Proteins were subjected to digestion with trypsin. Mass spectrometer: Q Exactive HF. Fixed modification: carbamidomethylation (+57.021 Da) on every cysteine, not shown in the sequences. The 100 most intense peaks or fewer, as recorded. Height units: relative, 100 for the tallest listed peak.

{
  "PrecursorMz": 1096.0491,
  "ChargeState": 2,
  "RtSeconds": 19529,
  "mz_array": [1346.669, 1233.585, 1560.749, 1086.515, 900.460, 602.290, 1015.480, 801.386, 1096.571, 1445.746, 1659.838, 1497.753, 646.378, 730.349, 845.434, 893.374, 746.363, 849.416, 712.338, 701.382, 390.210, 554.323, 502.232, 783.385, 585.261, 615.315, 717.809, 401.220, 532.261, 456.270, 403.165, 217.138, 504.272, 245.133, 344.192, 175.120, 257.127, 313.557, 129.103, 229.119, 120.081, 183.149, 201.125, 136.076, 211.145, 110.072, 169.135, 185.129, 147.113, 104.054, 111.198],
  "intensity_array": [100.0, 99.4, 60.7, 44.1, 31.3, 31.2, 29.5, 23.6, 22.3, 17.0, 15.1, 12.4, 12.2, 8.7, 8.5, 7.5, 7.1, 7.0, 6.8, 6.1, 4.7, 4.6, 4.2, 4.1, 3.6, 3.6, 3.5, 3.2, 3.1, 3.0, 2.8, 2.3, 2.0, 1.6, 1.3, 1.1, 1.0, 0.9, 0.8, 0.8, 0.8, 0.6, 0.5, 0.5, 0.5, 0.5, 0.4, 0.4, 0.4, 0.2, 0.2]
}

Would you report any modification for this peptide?
No, none to report.

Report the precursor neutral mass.
Neutral mass = 2 × (m/z − 1.00728) = 2190.084 Da.

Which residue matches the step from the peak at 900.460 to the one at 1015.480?
The gap equals 115.020 and corresponds to aspartate (D), which has a residue mass of 115.027.

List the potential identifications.
MLVGMVDVIFADVAQPDQSR
How sure: 0.99
Competing matches: none

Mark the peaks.
y12 1346.669; y11 1233.585; y14 1560.749; y10 1086.515; y8 900.460; y5 602.290; y9 1015.480; y7 801.386; y13 1445.746; y15 1659.838; y6 730.349; b8 845.434; b7 746.363; y6-H2O 712.338; y3 390.210; y7-H2O 783.385; y5-NH3 585.261; b4 401.220; b5 532.261; GMVD internal 403.165; a2 217.138; b2 245.133; y1 175.120; imm. F 120.081; imm. M 104.054